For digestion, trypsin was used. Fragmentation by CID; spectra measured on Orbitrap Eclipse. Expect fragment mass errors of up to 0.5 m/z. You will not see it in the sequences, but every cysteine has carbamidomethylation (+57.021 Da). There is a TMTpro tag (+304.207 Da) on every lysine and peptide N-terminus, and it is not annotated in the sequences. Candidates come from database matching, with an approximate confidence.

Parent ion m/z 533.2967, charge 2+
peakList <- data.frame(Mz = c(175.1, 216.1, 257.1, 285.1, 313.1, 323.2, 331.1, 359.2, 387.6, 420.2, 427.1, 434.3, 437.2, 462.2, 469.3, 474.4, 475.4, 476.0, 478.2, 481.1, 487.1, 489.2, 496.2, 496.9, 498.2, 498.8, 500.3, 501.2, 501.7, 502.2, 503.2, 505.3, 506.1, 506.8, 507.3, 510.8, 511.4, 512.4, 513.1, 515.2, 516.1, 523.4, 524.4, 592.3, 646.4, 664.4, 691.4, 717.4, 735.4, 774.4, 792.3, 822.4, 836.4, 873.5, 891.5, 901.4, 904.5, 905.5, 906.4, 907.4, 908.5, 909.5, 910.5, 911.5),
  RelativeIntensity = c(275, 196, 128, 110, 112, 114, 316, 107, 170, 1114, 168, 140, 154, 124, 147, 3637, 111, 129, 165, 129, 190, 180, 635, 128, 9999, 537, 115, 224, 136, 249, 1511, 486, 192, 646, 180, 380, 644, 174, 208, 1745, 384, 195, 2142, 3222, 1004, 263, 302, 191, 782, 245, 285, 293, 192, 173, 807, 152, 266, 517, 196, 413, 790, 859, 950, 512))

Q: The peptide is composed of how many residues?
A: Its length is 7 residues.

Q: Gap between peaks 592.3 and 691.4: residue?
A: The two peaks differ by 99.1; this matches valine (V), residue mass 99.1.

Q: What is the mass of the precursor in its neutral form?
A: Neutral mass = 2 × (m/z − 1.00728) = 1064.579 Da.

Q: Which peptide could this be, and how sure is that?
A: DGDVTVR (prob. 0.95)

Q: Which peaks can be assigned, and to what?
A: [(175.1, "y1"), (474.4, "y4"), (646.4, "y6"), (420.2, "b1"), (592.3, "b3"), (691.4, "b4"), (792.3, "b5"), (891.5, "b6"), (774.4, "b5-H2O"), (524.4, "precursor-H2O++"), (475.4, "y4 isotope")]

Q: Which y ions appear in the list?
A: y1, y4 and y6.

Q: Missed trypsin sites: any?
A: Count: 0.

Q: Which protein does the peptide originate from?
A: Aminoglycoside phosphotransferase domain-containing protein (KY5_6316c, A0A291QIM6), residues 277 to 283.

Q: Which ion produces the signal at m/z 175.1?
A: You are looking at y1 at m/z 175.1, which corresponds to the last residue (R), charge 1+.